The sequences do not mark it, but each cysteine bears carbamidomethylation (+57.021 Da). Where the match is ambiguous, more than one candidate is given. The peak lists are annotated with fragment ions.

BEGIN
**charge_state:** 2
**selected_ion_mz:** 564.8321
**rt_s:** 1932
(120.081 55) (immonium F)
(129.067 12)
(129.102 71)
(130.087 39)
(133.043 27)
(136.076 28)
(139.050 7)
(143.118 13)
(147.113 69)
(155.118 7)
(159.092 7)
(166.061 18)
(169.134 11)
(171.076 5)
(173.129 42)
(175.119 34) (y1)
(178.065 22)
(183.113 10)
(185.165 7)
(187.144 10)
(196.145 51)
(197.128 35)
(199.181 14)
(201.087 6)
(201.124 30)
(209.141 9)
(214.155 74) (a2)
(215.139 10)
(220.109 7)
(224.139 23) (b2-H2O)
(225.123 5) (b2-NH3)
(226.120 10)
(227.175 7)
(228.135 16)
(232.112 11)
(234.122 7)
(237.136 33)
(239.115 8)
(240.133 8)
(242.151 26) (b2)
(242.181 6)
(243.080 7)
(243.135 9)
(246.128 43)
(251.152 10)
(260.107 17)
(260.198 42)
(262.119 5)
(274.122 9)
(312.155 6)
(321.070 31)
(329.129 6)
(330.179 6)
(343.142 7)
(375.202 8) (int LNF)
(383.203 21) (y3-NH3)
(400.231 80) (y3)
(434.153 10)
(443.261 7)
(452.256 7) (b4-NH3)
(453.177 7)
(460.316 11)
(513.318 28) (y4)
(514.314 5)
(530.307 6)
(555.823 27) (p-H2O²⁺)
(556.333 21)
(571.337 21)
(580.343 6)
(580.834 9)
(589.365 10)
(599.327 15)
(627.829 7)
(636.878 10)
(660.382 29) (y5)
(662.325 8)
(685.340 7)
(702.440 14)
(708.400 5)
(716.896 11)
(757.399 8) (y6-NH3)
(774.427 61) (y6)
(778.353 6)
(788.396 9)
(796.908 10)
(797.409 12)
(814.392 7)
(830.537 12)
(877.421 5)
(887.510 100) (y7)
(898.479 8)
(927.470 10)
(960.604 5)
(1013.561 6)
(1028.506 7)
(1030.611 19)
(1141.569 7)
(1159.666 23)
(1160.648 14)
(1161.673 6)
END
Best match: QILNFIPQR
Conf.: confident, 99%
Alternatives: nothing close
Elemental formula: C52H85N15O13 | Calculated monoisotopic mass: 1127.6451 Da | Mass error: +4.0 ppm | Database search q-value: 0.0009 | Neutral mass: 1127.650 Da | Residues whose order the peaks leave open: Q1-I2, P7-Q8
Likely co-fragmented peptide: VCCIEAEKLESLIK, charge 3, m/z 564.63; its peaks: y1 147.11, b2 260.11, y2 260.20, y4 460.32, y6 702.44, y7 830.54, y9 1030.61, y10 1159.67

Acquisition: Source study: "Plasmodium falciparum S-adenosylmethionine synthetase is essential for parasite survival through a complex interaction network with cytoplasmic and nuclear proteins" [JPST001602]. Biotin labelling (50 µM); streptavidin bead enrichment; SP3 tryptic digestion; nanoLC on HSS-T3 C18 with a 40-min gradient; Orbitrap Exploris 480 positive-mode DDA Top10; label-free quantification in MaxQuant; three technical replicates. Experimental condition: organism: Plasmodium falciparum; strain: NF54; extract: streptavidin pull-down of biotinylated proteins; method: nanoLC-MS/MS Orbitrap Exploris 480 DDA positive mode. Proteins were cut into peptides with trypsin. The method of fragmentation was HCD.